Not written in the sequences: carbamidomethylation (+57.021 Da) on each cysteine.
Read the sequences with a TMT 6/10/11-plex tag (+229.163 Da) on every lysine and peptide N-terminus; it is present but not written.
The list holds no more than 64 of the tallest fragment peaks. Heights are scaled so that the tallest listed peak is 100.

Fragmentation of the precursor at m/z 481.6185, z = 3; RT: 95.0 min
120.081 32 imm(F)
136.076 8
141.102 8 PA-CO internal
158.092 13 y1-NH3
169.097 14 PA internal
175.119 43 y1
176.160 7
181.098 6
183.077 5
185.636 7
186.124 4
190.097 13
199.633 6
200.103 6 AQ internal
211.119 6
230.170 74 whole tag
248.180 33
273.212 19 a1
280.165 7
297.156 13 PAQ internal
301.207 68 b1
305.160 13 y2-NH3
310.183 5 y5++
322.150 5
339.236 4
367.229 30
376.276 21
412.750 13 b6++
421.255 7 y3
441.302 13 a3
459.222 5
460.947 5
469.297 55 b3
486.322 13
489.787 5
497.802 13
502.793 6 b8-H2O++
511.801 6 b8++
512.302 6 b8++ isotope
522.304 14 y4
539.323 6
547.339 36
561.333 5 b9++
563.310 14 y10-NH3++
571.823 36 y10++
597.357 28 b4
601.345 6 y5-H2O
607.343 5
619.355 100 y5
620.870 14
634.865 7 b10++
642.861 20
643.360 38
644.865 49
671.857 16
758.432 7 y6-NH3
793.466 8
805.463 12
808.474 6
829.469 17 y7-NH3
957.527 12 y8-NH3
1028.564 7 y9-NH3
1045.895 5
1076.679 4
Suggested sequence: APAQARPTVFR
Certainty: 99%
Other possibilities: n/a
Mods: only the fixed ones | Chemical formula: C62[13C]4H108N19[15N]O16 | Monoisotopic mass: 1441.8357 Da | Mass error: -1.4 ppm | Cleavages seen: 8 of 10 | Protein's organism: Homo sapiens | Measured neutral mass: 1441.834 Da | Stretches of unproven order: P2-A3, A5-R6

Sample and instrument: Organism: Homo sapiens. Conditions of this sample: material: lung tissue; clinical group: never-smoker lung adenocarcinoma without EGFR or ALK alteration; extract: tryptic peptides, high-pH reversed-phase fraction, global proteome; fraction: 24. Protease: trypsin. These are HCD spectra acquired on Q Exactive.